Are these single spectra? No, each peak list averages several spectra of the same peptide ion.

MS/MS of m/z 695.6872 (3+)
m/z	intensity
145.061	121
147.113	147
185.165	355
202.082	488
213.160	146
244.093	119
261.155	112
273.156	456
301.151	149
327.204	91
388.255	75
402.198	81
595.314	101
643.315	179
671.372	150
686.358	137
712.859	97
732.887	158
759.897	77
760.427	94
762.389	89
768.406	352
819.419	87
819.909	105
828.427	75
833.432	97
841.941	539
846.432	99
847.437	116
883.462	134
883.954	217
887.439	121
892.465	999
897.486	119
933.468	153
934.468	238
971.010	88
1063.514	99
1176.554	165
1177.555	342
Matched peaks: 147.113: y1 +K, 261.155: y2 +N, 971.010: y17^2, 145.061: b2 +SG, 202.082: b3 +G, 301.151: b4 +V, 402.198: b5 +T, 847.437: b9, 759.897: y13-H2O^2, 833.432: y14-H2O^2, 883.954: y15-H2O^2, 273.156: a4
Match: SGGVTFAARPQDHSQK(+58.01)VNK (prob. 0.90)
Molecular formula: C88H141N29O30 | Share of listed intensity explained: 28% | Bonds covered: 7 of 18 | Organism: Escherichia coli

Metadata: Organism of origin: Escherichia coli. Acquired with HCD fragmentation.